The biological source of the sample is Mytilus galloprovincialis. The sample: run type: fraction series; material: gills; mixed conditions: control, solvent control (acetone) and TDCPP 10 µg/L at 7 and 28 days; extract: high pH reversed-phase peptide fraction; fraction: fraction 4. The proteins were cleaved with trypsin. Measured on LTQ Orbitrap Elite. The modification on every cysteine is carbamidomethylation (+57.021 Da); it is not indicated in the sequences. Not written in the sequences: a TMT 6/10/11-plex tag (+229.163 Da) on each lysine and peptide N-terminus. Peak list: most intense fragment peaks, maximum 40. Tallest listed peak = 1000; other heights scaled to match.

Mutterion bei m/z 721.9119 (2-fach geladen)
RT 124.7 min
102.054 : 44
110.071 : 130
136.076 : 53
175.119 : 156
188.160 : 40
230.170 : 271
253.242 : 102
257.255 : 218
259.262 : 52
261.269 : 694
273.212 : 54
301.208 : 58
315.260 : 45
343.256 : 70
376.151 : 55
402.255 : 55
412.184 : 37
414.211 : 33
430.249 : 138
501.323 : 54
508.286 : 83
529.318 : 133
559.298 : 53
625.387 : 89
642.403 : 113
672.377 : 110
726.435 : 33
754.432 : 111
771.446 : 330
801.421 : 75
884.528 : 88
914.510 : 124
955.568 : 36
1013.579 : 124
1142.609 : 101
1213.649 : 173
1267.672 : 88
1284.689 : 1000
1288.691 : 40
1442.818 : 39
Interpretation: AEVLELAGNAAR
Estimated probability: 99%
Also possible: n/a
Modifications: only the fixed ones
Elemental formula: C59[13C]4H108N17[15N]O20
Intensity explained: 41%
Backbone bonds with an ion: 8 of 11
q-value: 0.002
Neutral mass: 1441.809 Da
Fragment matches: b5 (771.446), tag ion (230.170), y1 (175.119), b2 (430.249), b3 (529.318), y9 (914.510), y10 (1013.579), b4 (642.403), y7 (672.377), y11 (1142.609), b6 (884.528), y8 (801.421), b1 (301.208), a2 (402.255), a3 (501.323), a1 (273.212), y6 (559.298), immonium E (102.054), p (1442.818), b7 (955.568), y4-NH3 (414.211)